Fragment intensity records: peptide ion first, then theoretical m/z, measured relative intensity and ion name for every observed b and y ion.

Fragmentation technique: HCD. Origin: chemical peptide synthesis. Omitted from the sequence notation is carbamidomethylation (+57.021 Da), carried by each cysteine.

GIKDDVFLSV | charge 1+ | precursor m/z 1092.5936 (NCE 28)
414.235 15 b4
529.262 32 b5
628.330 66 b6
775.398 59 b7
888.483 100 b8
922.488 18 y8
975.515 47 b9

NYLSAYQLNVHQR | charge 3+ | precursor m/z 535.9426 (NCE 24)
175.119 3 y1
220.622 1 y3 2+
270.156 1 y4 2+
278.114 28 b2
303.178 5 y2
327.178 1 y5 2+
383.720 2 y6 2+
391.198 20 b3
440.236 8 y3
447.749 4 y7 2+
478.230 2 b4
529.281 21 y8 2+
539.305 4 y4
549.267 1 b5
564.799 18 y9 2+
608.315 86 y10 2+
653.348 9 y5
664.857 100 y11 2+
712.330 1 b6
746.389 4 y12 2+
766.432 8 y6
840.389 1 b7
894.490 4 y7
1057.554 1 y8
1067.516 1 b9
1128.591 1 y9
1215.623 1 y10

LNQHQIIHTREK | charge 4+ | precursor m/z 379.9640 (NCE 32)
147.113 5 y1
228.134 6 b2
247.130 2 b4 2+
267.156 2 y4 2+
276.155 3 y2
335.685 46 y5 2+
356.193 1 b3
387.888 11 y9 3+
392.227 14 y6 2+
432.257 11 y3
448.769 10 y7 2+
457.581 23 b11 3+
468.588 12 y11 3+
512.799 19 y8 2+
533.304 88 y4
581.328 38 y9 2+
621.310 21 b5
645.357 1 y10 2+
670.363 100 y5
734.394 4 b6
783.447 30 y6
896.531 23 y7
1024.590 10 y8

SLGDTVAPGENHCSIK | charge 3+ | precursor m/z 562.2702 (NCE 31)
147.113 7 y1
201.123 37 b2
258.145 5 b3
260.197 1 y2
347.229 3 y3
373.172 14 b4
444.206 8 y7 2+
472.716 5 y8 2+
474.219 1 b5
507.260 5 y4
521.243 83 y9 2+
556.761 39 y10 2+
606.296 4 y11 2+
644.318 5 y5
644.325 5 b7
656.819 5 y12 2+
714.333 3 y13 2+
742.844 11 y14 2+
758.361 6 y6
887.404 1 y7
944.425 11 y8
1041.478 100 y9
1041.485 100 b11
1112.515 26 y10
1211.584 1 y11

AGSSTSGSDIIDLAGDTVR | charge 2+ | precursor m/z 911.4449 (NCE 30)
129.066 10 b2
175.119 26 y1
216.098 15 b3
375.235 23 y3
547.283 48 y5
618.321 60 y6
731.405 48 y7
750.290 16 b9
846.432 100 y8
847.416 24 y17 2+
863.374 13 b10
959.516 98 y9
1072.600 37 y10
1187.627 55 y11
1274.659 34 y12
1331.680 71 y13
1418.712 71 y14
1519.760 22 y15

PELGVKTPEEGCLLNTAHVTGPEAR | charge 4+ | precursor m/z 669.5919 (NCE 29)
175.119 14 y1
227.103 100 b2
246.156 26 y2
340.187 24 b3
363.213 8 b7 2+
397.208 7 b4
433.728 26 y8 2+
469.246 4 y9 2+
472.251 6 y4
476.261 8 b9 2+
496.277 11 b5
519.770 4 y10 2+
529.273 18 y5
532.603 2 y15 3+
540.782 7 b10 2+
569.293 3 b11 2+
576.791 18 y11 2+
624.372 6 b6
630.321 56 y6
633.333 35 y12 2+
649.308 11 b12 2+
649.660 15 b18 3+
650.983 37 y18 3+
682.682 6 b19 3+
684.665 6 y19 3+
689.875 19 y13 2+
705.850 6 b13 2+
725.419 10 b7
727.364 10 y20 3+
729.389 28 y7
760.386 6 y21 3+
769.891 12 y14 2+
779.394 29 y22 3+
798.402 27 y15 2+
817.088 60 y23 3+
819.414 7 b15 2+
860.103 26 y24 3+
862.923 13 y16 2+
866.448 19 y8
927.444 7 y17 2+
937.485 5 y9
975.971 31 y18 2+
1026.494 11 y19 2+
1038.533 5 y10
1090.542 6 y20 2+
1152.576 9 y11

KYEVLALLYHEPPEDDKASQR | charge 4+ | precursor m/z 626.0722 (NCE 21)
175.119 4 y1
292.166 7 b2
295.174 15 y5 2+
352.688 86 y6 2+
410.201 12 y7 2+
461.247 18 y4
465.787 6 b8 2+
470.220 20 y12 3+
524.574 11 y13 3+
562.269 6 y14 3+
571.775 39 y10 2+
615.848 22 b10 2+
623.643 8 y16 3+
636.297 19 y11 2+
661.337 8 y17 3+
680.369 22 b11 2+
694.360 11 y18 3+
704.398 4 b6
704.826 16 y12 2+
737.374 36 y19 3+
786.358 13 y13 2+
791.729 100 y20 3+
817.482 7 b7
841.943 7 b14 2+
899.442 43 y15 2+
899.457 43 b15 2+
930.566 7 b8
956.970 14 b16 2+
1093.629 4 b9

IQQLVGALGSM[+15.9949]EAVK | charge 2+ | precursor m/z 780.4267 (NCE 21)
147.113 10 y1
242.150 24 b2
246.181 5 y2
317.218 3 y3
370.208 25 b3
446.261 2 y4
483.293 28 b4
582.361 48 b5
593.296 4 y5
639.382 7 b6
659.855 22 y13 2+
680.328 11 y6
710.420 17 b7
723.885 6 y14 2+
737.350 53 y7
823.504 29 b8
850.434 22 y8
880.525 6 b9
921.471 13 y9
978.492 100 y10
1077.561 35 y11
1114.593 1 b11
1190.645 15 y12
1243.635 1 b12
1314.672 3 b13
1318.703 18 y13
1413.741 7 b14

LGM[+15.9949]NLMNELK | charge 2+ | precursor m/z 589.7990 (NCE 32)
147.113 66 y1
171.113 22 b2
260.197 52 y2
318.148 16 b3
389.239 15 y3
432.191 19 b4
503.282 52 y4
504.746 24 y8 2+
533.257 14 y9 2+
545.275 12 b5
634.323 100 y5
676.316 7 b6
747.407 41 y6
861.450 81 y7
1008.485 17 y8
1065.507 62 y9

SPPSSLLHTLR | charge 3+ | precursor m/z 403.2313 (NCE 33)
175.119 35 y1
185.092 70 b2
263.658 22 y4 2+
282.145 4 b3
288.203 14 y2
320.200 11 y5 2+
369.177 1 b4
376.742 6 y6 2+
389.251 48 y3
420.259 18 y7 2+
463.775 30 y8 2+
512.301 60 y9 2+
526.310 100 y4
560.827 1 y10 2+
639.394 81 y5
752.478 25 y6
839.510 62 y7
926.542 91 y8
1023.595 3 y9